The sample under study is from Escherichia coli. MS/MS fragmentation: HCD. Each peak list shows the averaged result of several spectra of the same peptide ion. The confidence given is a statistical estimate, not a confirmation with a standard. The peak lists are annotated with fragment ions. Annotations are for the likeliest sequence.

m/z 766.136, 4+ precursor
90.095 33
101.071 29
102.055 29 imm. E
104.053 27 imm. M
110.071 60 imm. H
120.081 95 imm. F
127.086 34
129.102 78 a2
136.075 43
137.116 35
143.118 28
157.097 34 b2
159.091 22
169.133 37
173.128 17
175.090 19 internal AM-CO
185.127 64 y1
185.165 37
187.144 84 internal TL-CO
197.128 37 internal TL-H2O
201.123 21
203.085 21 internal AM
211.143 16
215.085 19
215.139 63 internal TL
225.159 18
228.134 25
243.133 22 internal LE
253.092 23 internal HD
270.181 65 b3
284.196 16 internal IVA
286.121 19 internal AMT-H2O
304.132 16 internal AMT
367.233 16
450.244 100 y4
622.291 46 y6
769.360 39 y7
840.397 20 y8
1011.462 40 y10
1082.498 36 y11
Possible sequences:
1. GVIVAMTLEKAEAAVHDMLAGNAFGDAGHR(+10), 0.90
Theoretical neutral mass: 3060.5149 Da; Stretches of unproven order: G1-V2, V4-L19, G21-N22, G25-D26, A27-H29